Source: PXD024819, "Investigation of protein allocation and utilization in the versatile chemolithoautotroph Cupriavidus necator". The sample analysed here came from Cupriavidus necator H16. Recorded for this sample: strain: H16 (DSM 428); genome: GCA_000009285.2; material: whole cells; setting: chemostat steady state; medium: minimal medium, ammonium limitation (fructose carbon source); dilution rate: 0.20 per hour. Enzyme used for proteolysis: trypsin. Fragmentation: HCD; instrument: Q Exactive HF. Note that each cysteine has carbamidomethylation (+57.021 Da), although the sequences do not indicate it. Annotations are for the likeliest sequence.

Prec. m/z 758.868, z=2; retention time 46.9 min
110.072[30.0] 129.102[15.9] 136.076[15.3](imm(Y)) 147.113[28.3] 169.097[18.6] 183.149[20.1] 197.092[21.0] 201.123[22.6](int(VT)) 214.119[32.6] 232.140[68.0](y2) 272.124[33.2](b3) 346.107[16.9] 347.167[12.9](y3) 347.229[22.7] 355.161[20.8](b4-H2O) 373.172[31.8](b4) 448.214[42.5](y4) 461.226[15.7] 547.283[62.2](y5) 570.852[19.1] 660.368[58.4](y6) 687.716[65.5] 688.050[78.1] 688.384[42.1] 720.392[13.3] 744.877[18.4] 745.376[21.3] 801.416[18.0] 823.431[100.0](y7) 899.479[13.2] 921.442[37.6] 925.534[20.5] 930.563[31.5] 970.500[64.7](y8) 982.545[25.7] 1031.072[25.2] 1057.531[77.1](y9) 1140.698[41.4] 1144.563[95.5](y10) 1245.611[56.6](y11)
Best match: GDVTSSFYIVTDGR
P(correct): 99%
Share of listed intensity explained: 52%
Bond coverage: 10 of 13
Observed mass: 1515.721 Da